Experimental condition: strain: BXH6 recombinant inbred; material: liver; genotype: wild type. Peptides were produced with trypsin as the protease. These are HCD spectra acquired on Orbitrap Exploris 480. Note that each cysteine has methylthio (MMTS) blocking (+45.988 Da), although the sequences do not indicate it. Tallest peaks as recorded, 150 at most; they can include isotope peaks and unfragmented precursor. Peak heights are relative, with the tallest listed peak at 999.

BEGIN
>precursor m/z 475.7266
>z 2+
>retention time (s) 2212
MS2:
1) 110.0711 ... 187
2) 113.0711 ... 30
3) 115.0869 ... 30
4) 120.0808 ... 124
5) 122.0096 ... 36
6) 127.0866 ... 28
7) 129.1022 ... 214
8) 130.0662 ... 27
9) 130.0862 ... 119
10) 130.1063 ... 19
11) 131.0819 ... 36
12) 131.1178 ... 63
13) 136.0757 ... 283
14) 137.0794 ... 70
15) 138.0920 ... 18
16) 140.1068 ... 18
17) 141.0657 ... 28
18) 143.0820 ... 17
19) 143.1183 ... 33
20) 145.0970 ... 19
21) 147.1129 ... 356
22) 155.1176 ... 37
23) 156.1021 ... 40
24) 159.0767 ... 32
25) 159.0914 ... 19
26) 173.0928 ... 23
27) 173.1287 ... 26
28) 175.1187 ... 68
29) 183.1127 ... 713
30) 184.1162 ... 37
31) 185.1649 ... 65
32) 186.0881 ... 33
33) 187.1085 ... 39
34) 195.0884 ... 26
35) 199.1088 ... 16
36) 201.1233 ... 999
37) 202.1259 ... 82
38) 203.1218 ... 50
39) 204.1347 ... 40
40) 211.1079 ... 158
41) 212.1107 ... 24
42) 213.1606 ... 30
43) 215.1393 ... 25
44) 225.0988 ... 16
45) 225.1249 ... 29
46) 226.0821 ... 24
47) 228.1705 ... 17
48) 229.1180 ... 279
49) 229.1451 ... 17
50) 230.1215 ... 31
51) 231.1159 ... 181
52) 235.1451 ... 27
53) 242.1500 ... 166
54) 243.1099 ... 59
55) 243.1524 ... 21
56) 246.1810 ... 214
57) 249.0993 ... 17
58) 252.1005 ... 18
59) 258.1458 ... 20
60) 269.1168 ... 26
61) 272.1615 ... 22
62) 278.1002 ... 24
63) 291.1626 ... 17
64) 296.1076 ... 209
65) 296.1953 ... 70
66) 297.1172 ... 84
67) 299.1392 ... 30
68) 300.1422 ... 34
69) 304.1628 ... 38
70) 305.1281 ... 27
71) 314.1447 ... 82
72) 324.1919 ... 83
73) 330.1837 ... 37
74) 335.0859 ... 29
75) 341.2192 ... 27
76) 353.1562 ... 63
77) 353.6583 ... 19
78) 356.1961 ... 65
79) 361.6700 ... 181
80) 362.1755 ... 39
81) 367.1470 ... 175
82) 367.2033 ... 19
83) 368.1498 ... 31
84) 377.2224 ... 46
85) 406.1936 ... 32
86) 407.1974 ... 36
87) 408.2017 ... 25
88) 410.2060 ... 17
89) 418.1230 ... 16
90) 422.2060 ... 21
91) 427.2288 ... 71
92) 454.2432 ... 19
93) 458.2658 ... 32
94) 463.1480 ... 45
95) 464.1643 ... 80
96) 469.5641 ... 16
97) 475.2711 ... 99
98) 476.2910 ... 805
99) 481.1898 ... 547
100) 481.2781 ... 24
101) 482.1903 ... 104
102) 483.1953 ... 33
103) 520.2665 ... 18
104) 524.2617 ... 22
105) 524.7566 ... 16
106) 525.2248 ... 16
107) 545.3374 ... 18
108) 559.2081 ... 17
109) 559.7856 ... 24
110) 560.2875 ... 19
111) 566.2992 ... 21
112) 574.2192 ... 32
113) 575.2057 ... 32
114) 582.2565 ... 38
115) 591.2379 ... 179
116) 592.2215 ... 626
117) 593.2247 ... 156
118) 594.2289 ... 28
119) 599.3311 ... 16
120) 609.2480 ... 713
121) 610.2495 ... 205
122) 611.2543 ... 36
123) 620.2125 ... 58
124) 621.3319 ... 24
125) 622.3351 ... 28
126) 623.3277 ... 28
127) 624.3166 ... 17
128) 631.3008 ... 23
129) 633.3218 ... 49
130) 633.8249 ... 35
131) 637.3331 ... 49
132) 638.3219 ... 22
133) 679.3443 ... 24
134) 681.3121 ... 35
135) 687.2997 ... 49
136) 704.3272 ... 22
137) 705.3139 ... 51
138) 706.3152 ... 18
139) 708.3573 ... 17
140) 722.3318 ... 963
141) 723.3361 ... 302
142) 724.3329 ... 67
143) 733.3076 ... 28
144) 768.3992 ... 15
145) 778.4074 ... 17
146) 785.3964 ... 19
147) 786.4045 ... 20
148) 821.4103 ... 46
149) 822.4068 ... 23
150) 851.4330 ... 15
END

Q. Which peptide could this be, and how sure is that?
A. EVIQNACK - 99%

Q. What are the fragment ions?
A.
- y1-18, 129.1022
- y1-17, 130.0862
- y1-18 13C, 130.1063
- y1, 147.1129
- int. VI-28, 185.1649
- int. NA, 186.0881
- a2, 201.1233
- a2 13C, 202.1259
- b2-18, 211.1079
- b2-18 13C, 212.1107
- int. VI, 213.1606
- b2, 229.1180
- b2 13C, 230.1215
- int. IQ, 242.1500
- int. QN, 243.1099
- int. IQ 13C, 243.1524
- y2-18, 278.1002
- y2, 296.1076
- y5^2, 305.1281
- int. QNA, 314.1447
- b3-18, 324.1919
- int. NAC, 335.0859
- int. VIQ, 341.2192
- y6-17^2, 353.1562
- y6-17^2 13C, 353.6583
- y6^2, 361.6700
- y6^2 13C, 362.1755
- y3, 367.1470
- y3 13C, 368.1498
- int. IQNA, 427.2288
- y4-17, 464.1643
- y4, 481.1898
- y4 13C, 482.1903
- y4 13C2, 483.1953
- b5-18, 566.2992
- y5-17, 592.2215
- y5-17 13C, 593.2247
- y5-17 13C2, 594.2289
- y5, 609.2480
- y5 13C, 610.2495
- y5 13C2, 611.2543
- b6-18, 637.3331
- y6, 722.3318
- y6 13C, 723.3361
- y6 13C2, 724.3329

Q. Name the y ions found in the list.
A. y1, y2, y3, y4, y5 and y6.